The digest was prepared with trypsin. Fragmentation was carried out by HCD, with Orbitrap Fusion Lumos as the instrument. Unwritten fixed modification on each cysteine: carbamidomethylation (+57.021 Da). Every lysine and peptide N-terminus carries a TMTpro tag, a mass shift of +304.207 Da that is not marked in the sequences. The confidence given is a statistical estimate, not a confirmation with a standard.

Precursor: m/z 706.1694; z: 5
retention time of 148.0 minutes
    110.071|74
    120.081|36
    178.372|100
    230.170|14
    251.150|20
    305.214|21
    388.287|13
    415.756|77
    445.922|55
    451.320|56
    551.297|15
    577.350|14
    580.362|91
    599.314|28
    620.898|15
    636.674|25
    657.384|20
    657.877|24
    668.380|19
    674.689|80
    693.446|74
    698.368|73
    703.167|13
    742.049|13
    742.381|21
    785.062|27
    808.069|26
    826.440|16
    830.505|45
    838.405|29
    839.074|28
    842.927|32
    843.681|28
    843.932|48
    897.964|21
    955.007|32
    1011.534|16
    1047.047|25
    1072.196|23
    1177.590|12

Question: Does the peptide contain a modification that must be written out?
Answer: Nope.

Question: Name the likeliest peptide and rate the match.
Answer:
1) KPDRDDWESGLNAMECALHLEK (prob. 99%)

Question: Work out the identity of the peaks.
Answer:
| m/z | ion |
|---|---|
| 451.320 | y1 |
| 580.362 | y2 |
| 693.446 | y3 |
| 830.505 | y4 |
| 415.756 | y4(2+) |
| 668.380 | b6(2+) |
| 445.922 | b6(3+) |
| 897.964 | b10(2+) |
| 636.674 | b11(3+) |
| 1011.534 | b12(2+) |
| 674.689 | b12(3+) |
| 1047.047 | b13(2+) |
| 698.368 | b13(3+) |
| 742.049 | b14(3+) |
| 785.062 | b15(3+) |
| 838.405 | b16(3+) |
| 251.150 | int LH |
| 110.071 | H immonium |
| 305.214 | cleaved tag |
| 742.381 | b14(3+)+i |

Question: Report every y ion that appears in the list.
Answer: y1, y2, y3 and y4.